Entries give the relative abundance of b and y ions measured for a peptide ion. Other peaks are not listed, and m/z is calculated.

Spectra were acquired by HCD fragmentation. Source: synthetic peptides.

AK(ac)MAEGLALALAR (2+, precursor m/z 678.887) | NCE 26
175.119	4 <y1>
242.150	88 <b2>
246.156	8 <y2>
359.240	8 <y3>
373.190	32 <b3>
430.277	14 <y4>
444.228	12 <b4>
543.361	12 <y5>
558.316	2 <y11²⁺>
573.270	9 <b5>
614.398	23 <y6>
630.292	3 <b6>
643.368	7 <y12²⁺>
727.482	9 <y7>
743.376	6 <b7>
784.504	50 <y8>
814.413	5 <b8>
913.547	38 <y9>
927.497	3 <b9>
984.584	64 <y10>
998.534	2 <b10>
1111.618	2 <b11>
1115.624	100 <y11>

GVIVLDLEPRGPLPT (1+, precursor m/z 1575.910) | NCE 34
217.118	9 <y2>
270.181	10 <b3>
369.250	9 <b4>
482.334	3 <b5>
484.277	6 <y5>
597.361	8 <b6>
710.445	3 <b7>
737.430	100 <y7>
839.487	3 <b8>
866.473	4 <y8>
979.557	79 <y9>
1092.641	12 <b10>
1094.584	3 <y10>
1149.663	6 <b11>
1456.852	3 <b14>

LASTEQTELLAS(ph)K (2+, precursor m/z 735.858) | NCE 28
147.113	53 <y1>
185.128	100 <b2>
272.160	42 <b3>
314.111	28 <y2>
385.148	32 <y3>
498.232	39 <y4>
611.316	33 <y5>
643.797	33 <y11²⁺>
740.359	21 <y6>
841.407	52 <y7>
969.465	32 <y8>
1098.508	28 <y9>
1199.556	46 <y10>
1286.588	63 <y11>

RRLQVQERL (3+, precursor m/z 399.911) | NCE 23
132.102	13 <y1>
157.108	11 <b2²⁺>
213.650	3 <b3²⁺>
273.156	4 <y4²⁺>
277.680	10 <b4²⁺>
288.203	34 <y2>
322.690	5 <y5²⁺>
327.214	12 <b5²⁺>
391.243	31 <b6²⁺>
417.246	39 <y3>
426.294	17 <b3>
455.764	100 <b7²⁺>
521.312	6 <y8²⁺>
545.304	69 <y4>
644.373	29 <y5>
772.431	6 <y6>
885.515	6 <y7>

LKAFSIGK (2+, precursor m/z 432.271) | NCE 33
147.113	36 <y1>
204.134	47 <y2>
242.186	24 <b2>
313.223	7 <b3>
317.218	21 <y3>
375.729	21 <y7²⁺>
404.250	31 <y4>
547.324	7 <b5>
551.319	24 <y5>
622.356	100 <y6>
717.429	2 <b7>
750.451	21 <y7>

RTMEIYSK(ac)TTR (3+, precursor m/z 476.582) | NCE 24
175.119	3 <y1>
259.623	2 <b4²⁺>
274.164	5 <y4²⁺>
276.167	7 <y2>
316.165	1 <b5²⁺>
317.680	15 <y5²⁺>
377.214	31 <y3>
389.197	8 <b3>
397.697	2 <b6²⁺>
399.211	26 <y6²⁺>
441.213	4 <b7²⁺>
455.753	2 <y7²⁺>
518.239	73 <b4>
547.320	27 <y4>
576.790	1 <b9²⁺>
631.323	100 <b5>
634.352	96 <y5>
794.387	21 <b6>
797.415	41 <y6>
881.419	5 <b7>
910.499	2 <y7>